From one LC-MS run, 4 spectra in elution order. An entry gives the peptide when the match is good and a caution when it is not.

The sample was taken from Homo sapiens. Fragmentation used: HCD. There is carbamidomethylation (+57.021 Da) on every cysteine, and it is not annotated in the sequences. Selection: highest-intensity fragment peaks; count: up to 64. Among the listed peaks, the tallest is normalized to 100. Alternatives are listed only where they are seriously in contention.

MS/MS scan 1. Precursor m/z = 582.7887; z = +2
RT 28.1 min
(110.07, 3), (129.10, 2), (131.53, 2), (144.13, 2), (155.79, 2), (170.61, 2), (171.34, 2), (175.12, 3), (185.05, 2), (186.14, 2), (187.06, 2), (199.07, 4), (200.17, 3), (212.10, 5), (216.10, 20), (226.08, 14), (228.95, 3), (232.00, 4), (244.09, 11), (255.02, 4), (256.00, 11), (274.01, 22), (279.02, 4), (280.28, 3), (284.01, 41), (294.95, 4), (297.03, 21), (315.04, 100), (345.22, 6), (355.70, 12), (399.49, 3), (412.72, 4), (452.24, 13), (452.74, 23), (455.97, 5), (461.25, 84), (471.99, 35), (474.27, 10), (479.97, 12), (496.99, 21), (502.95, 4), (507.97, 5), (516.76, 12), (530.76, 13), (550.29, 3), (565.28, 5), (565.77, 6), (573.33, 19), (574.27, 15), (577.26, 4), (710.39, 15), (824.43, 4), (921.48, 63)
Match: NEPNHVELGR
Confidence in the match: 99%
Also possible: none close
PTMs: none
Chemical formula: C48H77N17O17
Measured neutral mass: 1163.563 Da
Residues the ladder does not order: N1-E2, L8-G9
Explained peaks: 175.12 y1 | 345.22 y3 | 474.27 y4 | 573.33 y5 | 710.39 y6 | 355.70 y6^2 | 824.43 y7 | 412.72 y7^2 | 921.48 y8 | 461.25 y8^2 | 244.09 b2 | 452.24 y8-H2O^2 | 452.74 y8-NH3^2 | 516.76 y9-H2O^2 | 226.08 b2-H2O | 216.10 a2 | 574.27 p-NH3^2 | 212.10 internal PN | 110.07 H immonium

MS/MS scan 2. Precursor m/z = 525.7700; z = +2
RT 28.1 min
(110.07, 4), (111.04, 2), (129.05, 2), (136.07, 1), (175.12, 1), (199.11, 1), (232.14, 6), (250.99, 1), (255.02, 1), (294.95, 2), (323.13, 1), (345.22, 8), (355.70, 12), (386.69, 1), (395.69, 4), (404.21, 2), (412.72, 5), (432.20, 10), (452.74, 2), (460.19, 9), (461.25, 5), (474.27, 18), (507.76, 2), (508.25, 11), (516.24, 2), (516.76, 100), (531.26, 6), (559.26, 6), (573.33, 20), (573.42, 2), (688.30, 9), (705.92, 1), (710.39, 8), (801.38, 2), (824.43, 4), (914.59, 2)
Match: EPNHVELGR
Confidence in the match: 99%
Also possible: none close
PTMs: none
Chemical formula: C44H71N15O15
Measured neutral mass: 1049.525 Da
Residues the ladder does not order: none
Explained peaks: 175.12 y1 | 232.14 y2 | 345.22 y3 | 474.27 y4 | 573.33 y5 | 710.39 y6 | 355.70 y6^2 | 824.43 y7 | 412.72 y7^2 | 461.25 y8^2 | 404.21 y7-NH3^2 | 452.74 y8-NH3^2 | 323.13 b3-H2O | 460.19 b4-H2O | 559.26 b5-H2O | 688.30 b6-H2O | 801.38 b7-H2O | 199.11 a2 | 516.76 p-H2O^2 | 110.07 H immonium

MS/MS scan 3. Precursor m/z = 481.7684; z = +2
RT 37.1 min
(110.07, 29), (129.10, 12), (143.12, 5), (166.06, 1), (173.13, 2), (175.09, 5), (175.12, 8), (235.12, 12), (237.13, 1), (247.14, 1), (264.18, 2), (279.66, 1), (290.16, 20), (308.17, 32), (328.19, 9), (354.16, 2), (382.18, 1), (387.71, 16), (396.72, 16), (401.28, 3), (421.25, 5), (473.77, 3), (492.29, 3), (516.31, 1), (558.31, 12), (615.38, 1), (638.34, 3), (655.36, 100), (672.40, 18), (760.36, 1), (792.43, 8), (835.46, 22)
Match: AVHPHFVR
Confidence in the match: 99%
Also possible: none close
PTMs: none
Chemical formula: C45H67N15O9
Measured neutral mass: 961.522 Da
Residues the ladder does not order: A1-V2, F6-V7
Explained peaks: 175.12 y1 | 421.25 y3 | 558.31 y4 | 279.66 y4^2 | 655.36 y5 | 328.19 y5^2 | 792.43 y6 | 396.72 y6^2 | 308.17 b3 | 638.34 y5-NH3 | 290.16 b3-H2O | 143.12 a2 | 235.12 internal HP | 237.13 internal VH | 247.14 internal FV | 382.18 internal PHF | 110.07 H immonium

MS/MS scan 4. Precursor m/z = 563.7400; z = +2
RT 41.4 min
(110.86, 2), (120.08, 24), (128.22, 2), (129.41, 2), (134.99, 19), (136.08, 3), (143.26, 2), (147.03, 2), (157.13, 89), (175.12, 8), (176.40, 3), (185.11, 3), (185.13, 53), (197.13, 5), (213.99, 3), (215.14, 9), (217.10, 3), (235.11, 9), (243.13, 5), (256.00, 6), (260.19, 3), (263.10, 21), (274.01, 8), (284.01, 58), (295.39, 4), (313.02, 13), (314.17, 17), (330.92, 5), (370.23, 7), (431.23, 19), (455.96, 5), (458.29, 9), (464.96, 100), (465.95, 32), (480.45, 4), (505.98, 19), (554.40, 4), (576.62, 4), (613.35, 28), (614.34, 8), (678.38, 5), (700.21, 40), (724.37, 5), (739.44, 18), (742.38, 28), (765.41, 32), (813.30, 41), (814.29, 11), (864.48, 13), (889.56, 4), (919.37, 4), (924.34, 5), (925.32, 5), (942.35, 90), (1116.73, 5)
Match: PSEISCN[+0.9840]YR
Confidence in the match: 55%
Also possible: none close
Measured neutral mass: 1125.465 Da
Explained peaks: 175.12 y1 | 136.08 Y immonium